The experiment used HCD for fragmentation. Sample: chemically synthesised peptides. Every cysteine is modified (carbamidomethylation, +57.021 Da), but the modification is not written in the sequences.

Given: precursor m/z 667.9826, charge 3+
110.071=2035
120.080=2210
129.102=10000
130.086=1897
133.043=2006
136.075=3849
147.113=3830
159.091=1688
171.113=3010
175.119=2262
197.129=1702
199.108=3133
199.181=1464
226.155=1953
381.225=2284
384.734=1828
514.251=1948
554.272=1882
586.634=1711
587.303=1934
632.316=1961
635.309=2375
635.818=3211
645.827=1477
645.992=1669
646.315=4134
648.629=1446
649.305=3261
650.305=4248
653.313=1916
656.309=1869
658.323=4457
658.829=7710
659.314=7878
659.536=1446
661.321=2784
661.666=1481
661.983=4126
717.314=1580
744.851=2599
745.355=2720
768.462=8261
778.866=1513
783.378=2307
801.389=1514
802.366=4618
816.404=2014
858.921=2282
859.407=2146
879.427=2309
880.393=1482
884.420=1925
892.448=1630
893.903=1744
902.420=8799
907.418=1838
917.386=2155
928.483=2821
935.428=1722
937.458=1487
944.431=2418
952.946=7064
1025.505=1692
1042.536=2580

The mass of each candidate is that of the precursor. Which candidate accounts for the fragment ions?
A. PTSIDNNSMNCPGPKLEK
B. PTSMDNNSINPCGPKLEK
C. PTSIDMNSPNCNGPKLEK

Result: A, PTSIDNNSMNCPGPKLEK. Matched b and y ions: 10 for A, 7 for B and 8 for C.

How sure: high
Explained peaks: 129.102 is y1-H2O; 902.420 is y16²⁺; 768.462 is y7; 952.946 is y17²⁺; 802.366 is y14²⁺; 661.983 is precursor-H2O³⁺; 147.113 is y1; 199.108 is b2; 171.113 is a2; 745.355 is y13²⁺ M+1; 744.851 is y13²⁺; 1042.536 is y9; 944.431 is y17-NH3²⁺; 133.043 is immonium C(cam); 514.251 is b5; 130.086 is y1-NH3; 384.734 is y7²⁺; 893.903 is y16-NH3²⁺; 1025.505 is y9-NH3